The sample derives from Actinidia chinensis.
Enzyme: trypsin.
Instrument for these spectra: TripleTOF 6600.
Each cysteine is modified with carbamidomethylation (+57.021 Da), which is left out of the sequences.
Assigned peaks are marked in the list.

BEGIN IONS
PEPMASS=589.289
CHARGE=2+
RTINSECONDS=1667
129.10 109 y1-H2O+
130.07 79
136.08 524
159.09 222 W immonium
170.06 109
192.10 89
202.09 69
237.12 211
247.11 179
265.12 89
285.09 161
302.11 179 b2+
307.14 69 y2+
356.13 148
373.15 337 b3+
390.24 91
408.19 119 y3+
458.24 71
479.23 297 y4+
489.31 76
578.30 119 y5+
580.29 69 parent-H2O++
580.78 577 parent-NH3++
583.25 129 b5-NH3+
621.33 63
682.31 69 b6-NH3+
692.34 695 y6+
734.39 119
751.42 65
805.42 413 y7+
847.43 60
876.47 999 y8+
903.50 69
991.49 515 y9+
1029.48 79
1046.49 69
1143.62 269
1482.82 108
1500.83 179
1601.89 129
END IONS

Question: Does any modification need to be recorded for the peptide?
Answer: No, nothing to report.

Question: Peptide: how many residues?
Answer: The peptide has 10 residues.

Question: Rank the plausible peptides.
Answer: WDAINVATCK
Conf.: 99%
Alternatives: none in contention